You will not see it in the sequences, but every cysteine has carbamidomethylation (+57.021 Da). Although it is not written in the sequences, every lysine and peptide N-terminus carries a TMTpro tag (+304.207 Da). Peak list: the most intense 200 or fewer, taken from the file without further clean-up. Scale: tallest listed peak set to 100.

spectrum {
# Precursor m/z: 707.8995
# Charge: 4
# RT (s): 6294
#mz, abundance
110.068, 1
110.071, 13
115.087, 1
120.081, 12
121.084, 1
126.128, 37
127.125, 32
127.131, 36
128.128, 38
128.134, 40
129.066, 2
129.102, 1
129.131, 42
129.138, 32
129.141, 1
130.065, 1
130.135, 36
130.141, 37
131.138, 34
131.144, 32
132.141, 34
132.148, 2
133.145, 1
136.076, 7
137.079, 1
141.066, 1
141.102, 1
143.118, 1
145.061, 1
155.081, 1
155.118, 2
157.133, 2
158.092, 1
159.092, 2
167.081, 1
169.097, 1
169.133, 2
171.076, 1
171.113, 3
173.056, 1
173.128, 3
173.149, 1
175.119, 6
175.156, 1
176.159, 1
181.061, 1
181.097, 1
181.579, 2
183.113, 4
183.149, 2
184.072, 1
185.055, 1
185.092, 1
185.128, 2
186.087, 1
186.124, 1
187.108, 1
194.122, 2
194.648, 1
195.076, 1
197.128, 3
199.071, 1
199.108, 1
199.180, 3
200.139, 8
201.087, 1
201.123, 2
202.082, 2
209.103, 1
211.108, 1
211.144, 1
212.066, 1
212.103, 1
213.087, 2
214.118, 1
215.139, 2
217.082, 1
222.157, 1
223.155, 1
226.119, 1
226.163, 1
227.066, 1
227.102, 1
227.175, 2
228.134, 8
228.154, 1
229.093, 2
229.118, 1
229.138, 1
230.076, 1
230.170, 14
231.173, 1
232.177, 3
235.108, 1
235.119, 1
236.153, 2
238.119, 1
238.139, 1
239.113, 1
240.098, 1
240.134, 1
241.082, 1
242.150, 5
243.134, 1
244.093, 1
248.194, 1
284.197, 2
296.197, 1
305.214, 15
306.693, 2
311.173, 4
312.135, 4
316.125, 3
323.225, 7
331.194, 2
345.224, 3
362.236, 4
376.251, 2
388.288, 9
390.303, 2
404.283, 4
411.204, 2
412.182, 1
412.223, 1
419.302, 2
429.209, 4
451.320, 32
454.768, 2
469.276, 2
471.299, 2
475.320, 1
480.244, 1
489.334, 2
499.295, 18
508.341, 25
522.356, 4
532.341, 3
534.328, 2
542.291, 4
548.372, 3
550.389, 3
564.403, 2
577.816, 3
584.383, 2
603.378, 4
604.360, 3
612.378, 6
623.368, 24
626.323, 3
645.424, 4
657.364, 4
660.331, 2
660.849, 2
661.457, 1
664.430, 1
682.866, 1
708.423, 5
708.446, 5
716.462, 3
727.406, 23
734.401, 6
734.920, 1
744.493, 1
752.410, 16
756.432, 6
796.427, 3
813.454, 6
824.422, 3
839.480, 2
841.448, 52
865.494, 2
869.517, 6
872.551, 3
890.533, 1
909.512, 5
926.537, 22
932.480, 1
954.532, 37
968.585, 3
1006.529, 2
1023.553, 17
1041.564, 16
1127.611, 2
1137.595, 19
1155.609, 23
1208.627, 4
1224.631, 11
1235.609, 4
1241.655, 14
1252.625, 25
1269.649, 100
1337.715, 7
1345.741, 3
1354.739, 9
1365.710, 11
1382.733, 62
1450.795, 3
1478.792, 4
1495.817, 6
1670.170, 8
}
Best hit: GHLDNISNNLLIGAINIEN[Deamidated]GK
Match confidence: secure
Alternative assignments: -
Chemical formula: C111[13C]14H208N30[15N]4O39
Calculated mass: 2827.5689 Da
Mass error: -0.0 ppm
Share of listed intensity explained: 79%
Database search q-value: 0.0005
Protein match: Aconitate hydratase, mitochondrial (Aco2, Q99KI0)
Position in protein: 608-628
Neutral mass: 2827.569 Da
Order not shown by the fragments: I12-N16
Ions assigned: 451.320 (y1+) | 226.163 (y1++) | 508.341 (y2+) | 623.368 (y3+) | 752.410 (y4+) | 865.494 (y5+) | 362.236 (b1+) | 499.295 (b2+) | 612.378 (b3+) | 306.693 (b3++) | 727.406 (b4+) | 841.448 (b5+) | 954.532 (b6+) | 1041.564 (b7+) | 1155.609 (b8+) | 1269.649 (b9+) | 1382.733 (b10+) | 1495.817 (b11+) | 734.401 (y4-H2O+) | 824.422 (b5-NH3+) | 412.223 (b5-H2O++) | 1023.553 (b7-H2O+) | 1137.595 (b8-H2O+) | 1252.625 (b9-NH3+) | 626.323 (b9-H2O++) | 1365.710 (b10-NH3+) | 682.866 (b10-H2O++) | 1478.792 (b11-NH3+) | 471.299 (a2+) | 584.383 (a3+) | 813.454 (a5+) | 926.537 (a6+) | 1127.611 (a8+) | 1241.655 (a9+) | 1354.739 (a10+) | 129.066 (internal-GA) | 143.118 (internal-IG-CO) | 145.061 (internal-N[Deamidated]G-CO) | 157.133 (internal-AI-CO) | 171.113 (internal-IG) | 173.056 (internal-N[Deamidated]G) | 173.128 (internal-IS-CO) | 183.113 (internal-IS-H2O) | 184.072 (internal-SN-H2O) | 185.128 (internal-AI) | 199.180 (internal-LL-CO) | 200.139 (internal-NI-CO) | 201.123 (internal-IS) | 202.082 (internal-SN) | 215.139 (internal-IE-CO) | 227.175 (internal-LL) | 228.134 (internal-NI) | 229.093 (internal-NN) | 229.118 (internal-LD) | 230.076 (internal-DN) | 242.150 (internal-IGA) | 243.134 (internal-IE) | 284.197 (internal-LIG) | 316.125 (internal-SNN) | 429.209 (internal-NISN) | 110.071 (imm H) | 305.214 (tag ion) | 126.128 (tag reporter) | 127.125 (tag reporter) | 127.131 (tag reporter) | 128.128 (tag reporter) | 128.134 (tag reporter) | 129.131 (tag reporter) | 129.138 (tag reporter) | 129.141 (tag reporter) | 130.135 (tag reporter) | 130.141 (tag reporter) | 131.138 (tag reporter) | 131.144 (tag reporter) | 132.141 (tag reporter) | 132.148 (tag reporter) | 133.145 (tag reporter)

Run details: The biological source of the sample is Mus musculus. Recorded for this sample: material: chondrocytes; extract: total protein (unenriched); fraction: 08. Protease for the digest: trypsin. What were the spectra measured on? Orbitrap Fusion Lumos.